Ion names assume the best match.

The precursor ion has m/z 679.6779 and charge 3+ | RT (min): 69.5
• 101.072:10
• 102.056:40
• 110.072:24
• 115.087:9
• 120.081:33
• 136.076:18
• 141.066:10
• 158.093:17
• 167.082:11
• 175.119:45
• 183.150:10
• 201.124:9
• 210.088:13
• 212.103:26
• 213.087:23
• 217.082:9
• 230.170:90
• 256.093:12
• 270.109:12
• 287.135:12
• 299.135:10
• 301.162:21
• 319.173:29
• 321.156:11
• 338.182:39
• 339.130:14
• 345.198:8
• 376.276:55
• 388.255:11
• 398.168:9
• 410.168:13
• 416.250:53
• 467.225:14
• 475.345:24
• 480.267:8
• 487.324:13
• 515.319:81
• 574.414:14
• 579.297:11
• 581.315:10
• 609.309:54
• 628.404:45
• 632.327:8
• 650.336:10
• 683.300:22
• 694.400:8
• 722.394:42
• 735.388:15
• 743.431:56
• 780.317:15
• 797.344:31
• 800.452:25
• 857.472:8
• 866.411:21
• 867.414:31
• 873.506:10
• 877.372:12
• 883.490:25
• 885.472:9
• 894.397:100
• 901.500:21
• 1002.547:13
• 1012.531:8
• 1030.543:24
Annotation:
m/z 175.119: y1
m/z 338.182: y2
m/z 467.225: y3
m/z 683.300: y5
m/z 797.344: y6
m/z 894.397: y7
m/z 416.250: b1
m/z 515.319: b2
m/z 628.404: b3
m/z 743.431: b4
m/z 800.452: b5
m/z 901.500: b6
m/z 1030.543: b7
m/z 158.093: y1-NH3
m/z 321.156: y2-NH3
m/z 780.317: y6-NH3
m/z 877.372: y7-NH3
m/z 883.490: b6-H2O
m/z 1012.531: b7-H2O
m/z 388.255: a1
m/z 487.324: a2
m/z 873.506: a6
m/z 1002.547: a7
m/z 212.103: internal PN
m/z 217.082: internal SE
m/z 299.135: internal PNS
m/z 102.056: E immonium
m/z 136.076: Y immonium
m/z 230.170: cleaved tag
Peptide: (+229.16)-WVLN(+0.98)GTELPNSEEYR, probability 99%
Calculated monoisotopic mass: 2036.0054 Da | Explained intensity: 59% | Cleavages seen: 13 of 14 | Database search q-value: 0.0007 | Protein match: Titin (Ttn, A2ASS6) | Location: 34859-34873 | Precursor neutral mass: 2036.012 Da | Order not fixed by the main ion series: S11-E12

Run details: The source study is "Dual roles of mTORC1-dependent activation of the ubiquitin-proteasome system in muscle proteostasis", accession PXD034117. Taxon: Mus musculus. Sample conditions: material: skeletal muscle. Enzyme: trypsin. Acquisition instrument: Q Exactive HF.